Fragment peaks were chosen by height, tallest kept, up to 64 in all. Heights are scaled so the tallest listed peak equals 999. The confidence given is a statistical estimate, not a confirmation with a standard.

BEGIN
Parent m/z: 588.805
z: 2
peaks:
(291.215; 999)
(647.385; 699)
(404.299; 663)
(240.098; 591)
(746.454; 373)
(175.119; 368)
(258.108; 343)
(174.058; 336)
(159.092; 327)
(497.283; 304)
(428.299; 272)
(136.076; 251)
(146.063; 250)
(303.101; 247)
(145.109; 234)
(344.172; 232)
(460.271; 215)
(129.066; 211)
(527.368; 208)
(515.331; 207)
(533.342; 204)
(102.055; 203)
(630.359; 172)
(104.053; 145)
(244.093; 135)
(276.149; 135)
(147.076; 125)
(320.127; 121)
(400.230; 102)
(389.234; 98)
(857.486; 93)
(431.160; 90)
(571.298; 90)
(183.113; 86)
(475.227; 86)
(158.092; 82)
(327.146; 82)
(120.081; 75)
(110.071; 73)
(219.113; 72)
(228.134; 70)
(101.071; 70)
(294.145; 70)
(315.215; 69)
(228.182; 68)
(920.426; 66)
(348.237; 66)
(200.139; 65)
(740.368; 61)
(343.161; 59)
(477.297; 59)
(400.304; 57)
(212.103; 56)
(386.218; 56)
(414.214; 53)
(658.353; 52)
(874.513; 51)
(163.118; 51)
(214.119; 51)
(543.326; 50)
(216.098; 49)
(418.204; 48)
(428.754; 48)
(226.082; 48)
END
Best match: (ac)-MEQVNELK(itraq4)
Chance of being right: 0.99
Mods: acetylation on the N-terminus and an iTRAQ 4-plex tag on K8
Molecular formula: C47[13C]3H85N12[15N]O17S
Calculated mass: 1175.5978 Da
Order not fixed by the main ion series: none
Ions assigned:
101.071  imm Q
102.055  imm E
104.053  imm M
145.109  tag ion
146.063  a1
174.058  b1
200.139  internal QV-CO
214.119  internal VN
216.098  internal NE-CO
226.082  internal NE-H2O
228.134  internal QV
240.098  internal EQ-H2O
244.093  internal NE
258.108  internal EQ
291.215  y1
303.101  b2
343.161  internal VNE
404.299  y2
428.754  y6-H2O++
431.160  b3
515.331  y3-H2O
533.342  y3
630.359  y4-NH3
647.385  y4
746.454  y5
857.486  y6-NH3
874.513  y6

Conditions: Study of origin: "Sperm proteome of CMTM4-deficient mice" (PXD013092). The material is from Mus musculus. Sample conditions: material: sperm; itraq mix: Cmtm4 knockout and wild type. Cleavage enzyme: trypsin. Instrument for these spectra: Q Exactive.